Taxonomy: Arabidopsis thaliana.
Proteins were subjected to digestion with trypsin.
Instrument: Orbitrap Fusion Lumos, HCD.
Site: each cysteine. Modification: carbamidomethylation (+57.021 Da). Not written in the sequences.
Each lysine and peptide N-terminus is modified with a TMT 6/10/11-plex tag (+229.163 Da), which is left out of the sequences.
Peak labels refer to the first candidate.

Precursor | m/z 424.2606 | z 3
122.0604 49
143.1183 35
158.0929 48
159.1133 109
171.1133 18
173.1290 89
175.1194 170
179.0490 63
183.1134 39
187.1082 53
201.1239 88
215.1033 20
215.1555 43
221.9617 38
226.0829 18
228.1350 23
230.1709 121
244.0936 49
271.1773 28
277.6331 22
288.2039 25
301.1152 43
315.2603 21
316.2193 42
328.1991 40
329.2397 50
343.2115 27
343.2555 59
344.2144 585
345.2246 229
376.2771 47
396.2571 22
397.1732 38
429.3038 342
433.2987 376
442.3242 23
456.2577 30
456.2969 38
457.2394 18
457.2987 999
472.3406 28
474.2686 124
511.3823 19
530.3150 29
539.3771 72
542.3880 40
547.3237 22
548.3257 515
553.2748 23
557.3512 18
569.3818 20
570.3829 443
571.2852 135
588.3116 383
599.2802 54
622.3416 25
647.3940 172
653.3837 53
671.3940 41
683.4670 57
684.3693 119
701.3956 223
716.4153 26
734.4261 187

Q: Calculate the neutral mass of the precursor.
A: 1269.760 Da, found by subtracting 1.00728 from the m/z and multiplying the difference by 3.

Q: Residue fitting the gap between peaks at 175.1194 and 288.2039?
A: The gap amounts to 113.0845; the matching residue is leucine or isoleucine (L/I) at residue mass 113.0841.

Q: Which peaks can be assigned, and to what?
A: y1+ +R (175.1194), y2+ +I (288.2039), y3+ +G (345.2246), y4+ +E (474.2686), y5+ +N (588.3116), y6+ +L (701.3956), b1+ +N (344.2144), b2+ +I (457.2987), b3+ +L (570.3829), b4+ +L (683.4670), y1-NH3+ (158.0929), y2-NH3+ (271.1773), y3-NH3+ (328.1991), y4-H2O+ (456.2577), y4-NH3+ (457.2394), y5-NH3+ (571.2852), y6-NH3+ (684.3693), a1+ (316.2193), a2+ (429.3038), a3+ (542.3880), internal GI-CO (143.1183), internal GI (171.1133), internal NE-H2O (226.0829), internal LN (228.1350), internal NE (244.0936), internal NEG (301.1152), cleaved tag (230.1709)

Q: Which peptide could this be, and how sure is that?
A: {"NILLNEGIR": "99%"}

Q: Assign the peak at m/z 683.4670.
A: It is b4+ at m/z 683.4670: the first 4 residues (NILL), charge 1+.

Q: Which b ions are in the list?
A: b1, b2, b3 and b4.

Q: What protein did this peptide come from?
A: Photosystem II D2 protein (psbD, P56761), residues 319 to 327.